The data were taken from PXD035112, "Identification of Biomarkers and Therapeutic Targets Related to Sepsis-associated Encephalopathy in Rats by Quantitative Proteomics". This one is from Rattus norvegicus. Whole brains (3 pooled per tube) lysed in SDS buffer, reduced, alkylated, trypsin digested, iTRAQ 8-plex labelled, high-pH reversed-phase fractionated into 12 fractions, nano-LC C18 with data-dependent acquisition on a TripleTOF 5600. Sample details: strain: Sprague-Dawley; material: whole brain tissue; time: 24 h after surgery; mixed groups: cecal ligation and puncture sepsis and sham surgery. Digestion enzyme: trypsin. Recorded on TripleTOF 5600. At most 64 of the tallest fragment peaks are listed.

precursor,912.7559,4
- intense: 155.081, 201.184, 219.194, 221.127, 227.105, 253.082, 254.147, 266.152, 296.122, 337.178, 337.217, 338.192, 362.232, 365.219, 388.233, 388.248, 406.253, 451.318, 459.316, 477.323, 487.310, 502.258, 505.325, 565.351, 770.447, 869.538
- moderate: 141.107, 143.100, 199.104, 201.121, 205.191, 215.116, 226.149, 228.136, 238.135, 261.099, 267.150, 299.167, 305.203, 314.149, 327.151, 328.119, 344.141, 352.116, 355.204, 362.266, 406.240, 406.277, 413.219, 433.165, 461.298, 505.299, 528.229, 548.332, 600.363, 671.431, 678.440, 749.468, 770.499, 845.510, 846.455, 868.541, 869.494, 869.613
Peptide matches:
  (itraq8)-TVPPAVPGVTFLSGGQSEEEASINLNAINK(itraq8), probability 0.60
  other, probability 0.40
What each peak is:
451.318 → y(1) +K(itraq8)
565.351 → y(2) +N
678.440 → y(3) +I
749.468 → y(4) +A
406.253 → b(1) +(itraq8)-T
505.325 → b(2) +V
869.538 → b(6)
548.332 → y(2)-NH3
487.310 → b(2)-H2O
477.323 → a(2)
254.147 → internal-VPG
299.167 → internal-LNA